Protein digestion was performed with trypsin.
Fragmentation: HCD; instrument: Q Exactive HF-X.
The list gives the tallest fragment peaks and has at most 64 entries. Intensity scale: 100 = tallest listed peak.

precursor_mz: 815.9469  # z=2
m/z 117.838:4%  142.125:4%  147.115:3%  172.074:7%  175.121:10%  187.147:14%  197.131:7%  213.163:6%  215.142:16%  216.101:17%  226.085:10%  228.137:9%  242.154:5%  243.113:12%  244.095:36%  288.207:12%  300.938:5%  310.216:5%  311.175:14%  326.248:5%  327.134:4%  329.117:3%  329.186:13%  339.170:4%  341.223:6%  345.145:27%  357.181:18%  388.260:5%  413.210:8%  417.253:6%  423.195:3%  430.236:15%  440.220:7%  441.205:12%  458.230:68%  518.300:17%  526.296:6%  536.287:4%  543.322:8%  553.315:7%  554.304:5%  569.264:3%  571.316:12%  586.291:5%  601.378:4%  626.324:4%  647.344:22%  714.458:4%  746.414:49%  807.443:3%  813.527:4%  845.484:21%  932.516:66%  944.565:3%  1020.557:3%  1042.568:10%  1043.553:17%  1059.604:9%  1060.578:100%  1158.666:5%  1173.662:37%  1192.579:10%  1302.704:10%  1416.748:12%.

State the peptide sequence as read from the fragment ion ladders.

Precursor: m/z 815.9469; charge: 2+; neutral mass: 1629.879 Da.

y series, read from the C-terminus, beginning at water plus a proton (19.018):
y1 175.121: +156.103 = R
y2 288.207: +113.086 = L/I
y3 417.253: +129.046 = E
y4 518.300: +101.047 = T
y5 647.344: +129.044 = E
y6 746.414: +99.070 = V
y7 845.484: +99.070 = V
y8 932.516: +87.032 = S
y9 1060.578: +128.062 = Q
y10 1173.662: +113.084 = L/I
y11 1302.704: +129.042 = E
y12 1416.748: +114.044 = N
Subtracting the last y ion from MH+: 214.14 = maybe L/I + T; order not shown

b ions, from the N-terminus, starting at a proton (1.007):
b2 215.142: +214.135 = maybe L/I + T; order not shown
b3 329.186: +114.044 = N
b4 458.230: +129.044 = E
b5 571.316: +113.086 = L/I

Sequence with mass gaps: [214.135]NELQSVVETELR. Any L could be I.

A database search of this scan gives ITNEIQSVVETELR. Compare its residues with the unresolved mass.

IT accounts for the 214.135 gap (calc. 214.132).
Whole peptide: calculated 1629.857 Da, measured 1629.879.

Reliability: 99%
Fragment assignments:
ion	m/z
y1 +R	175.121
y2 +L	288.207
y3 +E	417.253
y4 +T	518.300
y5 +E	647.344
y6 +V	746.414
y7 +V	845.484
y8 +S	932.516
y9 +Q	1060.578
y10 +I	1173.662
y11 +E	1302.704
y12 +N	1416.748
b2 +IT	215.142
b3 +N	329.186
b4 +E	458.230
b5 +I	571.316
y9-18	1042.568
y9-17	1043.553
b2-18	197.131
b3-18	311.175
b4-18	440.220
b4-17	441.205
a2	187.147
a4	430.236
a5	543.322
TN internal	216.101
NE-18 internal	226.085
IQ internal	242.154
NE internal	244.095
TNE-18 internal	327.134
NEI-18 internal	339.170
TNE internal	345.145
NEI internal	357.181